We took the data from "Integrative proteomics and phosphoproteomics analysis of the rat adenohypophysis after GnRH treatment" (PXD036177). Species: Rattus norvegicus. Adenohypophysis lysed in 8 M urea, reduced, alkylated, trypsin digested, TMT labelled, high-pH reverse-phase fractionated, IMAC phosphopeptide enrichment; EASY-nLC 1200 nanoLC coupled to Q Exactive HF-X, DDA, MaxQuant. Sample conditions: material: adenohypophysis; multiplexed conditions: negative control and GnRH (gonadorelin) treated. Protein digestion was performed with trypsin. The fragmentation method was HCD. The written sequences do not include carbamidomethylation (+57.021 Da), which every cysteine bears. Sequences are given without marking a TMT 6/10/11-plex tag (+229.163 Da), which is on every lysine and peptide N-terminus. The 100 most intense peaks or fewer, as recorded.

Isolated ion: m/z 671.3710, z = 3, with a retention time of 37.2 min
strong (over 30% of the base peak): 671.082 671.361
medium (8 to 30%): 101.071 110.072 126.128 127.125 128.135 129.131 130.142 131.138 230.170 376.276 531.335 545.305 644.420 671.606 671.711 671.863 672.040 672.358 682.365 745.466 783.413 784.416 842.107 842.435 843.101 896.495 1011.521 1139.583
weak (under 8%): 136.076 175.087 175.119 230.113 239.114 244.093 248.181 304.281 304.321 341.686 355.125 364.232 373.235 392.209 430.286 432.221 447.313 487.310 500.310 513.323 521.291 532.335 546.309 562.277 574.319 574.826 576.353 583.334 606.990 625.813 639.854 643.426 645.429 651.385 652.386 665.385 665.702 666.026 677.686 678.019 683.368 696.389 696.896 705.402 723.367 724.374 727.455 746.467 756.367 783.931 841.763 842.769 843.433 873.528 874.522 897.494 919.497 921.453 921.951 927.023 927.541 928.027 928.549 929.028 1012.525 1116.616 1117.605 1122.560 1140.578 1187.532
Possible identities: {"SLTLTQQDITHLQER": "99%"}
Calculated monoisotopic mass: 2011.0901 Da; From protein: SRSF protein kinase 1 (Srpk1, A0A9K3Y6Q8); Protein's organism: Rattus norvegicus; Observed mass: 2011.091 Da; Residues the ladder does not order: S1-L2, Q13-E14
Marked peaks: 644.420 is b4; 783.413 is y6; 131.138 is reporter; 130.142 is reporter; 126.128 is reporter; 531.335 is b3; 129.131 is reporter; 128.135 is reporter; 110.072 is imm(H); 127.125 is reporter; 745.466 is b5; 682.365 is y5; 230.170 is intact tag; 545.305 is y4; 1011.521 is y8; 896.495 is y7; 101.071 is imm(Q); 784.416 is y6 isotope; 1139.583 is y9; 432.221 is y3; 175.119 is y1; 1116.616 is b8; 341.686 is y5++; 873.528 is b6; 727.455 is b5-H2O; 1012.525 is y8 isotope; 683.368 is y5 isotope; 230.113 is int(TQ); 430.286 is b2; 532.335 is b3 isotope; 665.702 is prec-NH3+++; 1140.578 is y9 isotope; 897.494 is y7 isotope; 746.467 is b5 isotope; 392.209 is y6++; 513.323 is b3-H2O; 1122.560 is y9-NH3; 546.309 is y4 isotope; 244.093 is int(QD); 239.114 is int(TH); 625.813 is y10-NH3++; 919.497 is b14++